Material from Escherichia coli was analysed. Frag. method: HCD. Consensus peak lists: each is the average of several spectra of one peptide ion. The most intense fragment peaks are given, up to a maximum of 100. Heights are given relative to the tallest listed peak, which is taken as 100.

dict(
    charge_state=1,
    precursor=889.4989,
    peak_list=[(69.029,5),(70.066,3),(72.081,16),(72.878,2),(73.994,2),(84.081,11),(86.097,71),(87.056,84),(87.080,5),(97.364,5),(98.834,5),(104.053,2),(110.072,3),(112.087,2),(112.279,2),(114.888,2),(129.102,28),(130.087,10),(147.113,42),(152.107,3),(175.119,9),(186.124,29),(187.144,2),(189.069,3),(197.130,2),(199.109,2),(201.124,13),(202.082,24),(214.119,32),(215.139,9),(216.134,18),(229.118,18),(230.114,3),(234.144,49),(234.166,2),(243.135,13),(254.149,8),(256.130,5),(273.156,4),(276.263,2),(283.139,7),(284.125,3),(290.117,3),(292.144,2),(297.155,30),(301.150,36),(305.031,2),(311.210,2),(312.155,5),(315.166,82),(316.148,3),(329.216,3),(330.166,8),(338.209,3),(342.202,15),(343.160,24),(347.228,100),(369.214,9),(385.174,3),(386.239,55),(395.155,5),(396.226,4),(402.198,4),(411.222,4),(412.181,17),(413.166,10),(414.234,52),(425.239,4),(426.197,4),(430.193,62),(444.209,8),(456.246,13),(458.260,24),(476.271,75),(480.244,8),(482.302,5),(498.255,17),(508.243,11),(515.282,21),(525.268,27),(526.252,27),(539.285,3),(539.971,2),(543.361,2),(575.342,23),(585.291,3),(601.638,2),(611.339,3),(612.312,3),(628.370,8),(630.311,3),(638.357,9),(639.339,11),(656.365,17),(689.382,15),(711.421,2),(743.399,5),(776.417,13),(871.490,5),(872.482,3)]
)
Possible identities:
1. ISNVELSK, near certain, 99%
Modifications: none
Theoretical neutral mass: 888.4916 Da
Share of listed intensity explained: 79%
Bond coverage: 7 of 7
Protein match: Leucine-responsive regulatory protein (lrp, P0ACJ0)
Residues the ladder does not order: none
Fragment matches:
72.08 → imm V
84.08 → imm K-17
86.10 → imm L/I
87.06 → imm N
129.10 → y1-18
147.11 → y1
186.12 → int NV-28
201.12 → b2
202.08 → int SN
214.12 → int NV
215.14 → int EL-28
216.13 → y2-18
229.12 → int VE
234.14 → y2
243.14 → int EL
283.14 → int SNV-18
301.15 → int SNV
312.16 → int ELS-18
315.17 → b3
329.22 → y3-18
330.17 → int ELS
342.20 → int VEL
343.16 → int NVE
347.23 → y3
386.24 → a4
396.23 → b4-18
414.23 → b4
430.19 → int SNVE
456.25 → int NVEL
458.26 → y4-18
476.27 → y4
525.27 → b5-18
526.25 → b5-17
575.34 → y5
628.37 → a6
639.34 → b6-17
656.37 → b6
689.38 → y6
743.40 → b7
776.42 → y7
871.49 → parent-18
872.48 → parent-18+i